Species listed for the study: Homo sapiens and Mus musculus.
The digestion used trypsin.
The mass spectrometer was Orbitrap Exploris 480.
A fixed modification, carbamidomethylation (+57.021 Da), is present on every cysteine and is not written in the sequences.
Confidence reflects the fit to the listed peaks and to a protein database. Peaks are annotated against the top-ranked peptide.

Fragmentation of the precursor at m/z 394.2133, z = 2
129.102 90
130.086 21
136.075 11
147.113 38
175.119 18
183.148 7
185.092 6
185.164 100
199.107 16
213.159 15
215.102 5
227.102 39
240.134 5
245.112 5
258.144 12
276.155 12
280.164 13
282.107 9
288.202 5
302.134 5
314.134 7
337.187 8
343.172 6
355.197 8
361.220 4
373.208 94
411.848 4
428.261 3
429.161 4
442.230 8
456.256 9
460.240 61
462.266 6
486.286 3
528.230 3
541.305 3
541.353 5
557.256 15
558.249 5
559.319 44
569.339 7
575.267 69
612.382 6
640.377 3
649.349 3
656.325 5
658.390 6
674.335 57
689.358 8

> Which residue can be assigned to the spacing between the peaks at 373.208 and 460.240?
gap=87.032; residue=serine (S); residue mass=87.032

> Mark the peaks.
129.10 [y1-H2O]; 130.09 [y1-NH3]; 147.11 [y1]; 185.09 [int. SP]; 185.16 [a2]; 199.11 [int. PE-CO]; 213.16 [b2]; 215.10 [int. VD]; 227.10 [int. PE]; 258.14 [y2-H2O]; 276.16 [y2]; 302.13 [int. VDS]; 314.13 [int. SPE]; 355.20 [y3-H2O]; 373.21 [y3]; 429.16 [int. DSPE]; 442.23 [y4-H2O]; 460.24 [y4]; 557.26 [y5-H2O]; 575.27 [y5]; 656.33 [y6-H2O]; 674.34 [y6]

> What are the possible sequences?
1. IVDSPEK | very high

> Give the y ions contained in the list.
y1, y2, y3, y4, y5 and y6.

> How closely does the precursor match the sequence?
theoretical_mz=394.2134; error=-0.4 ppm.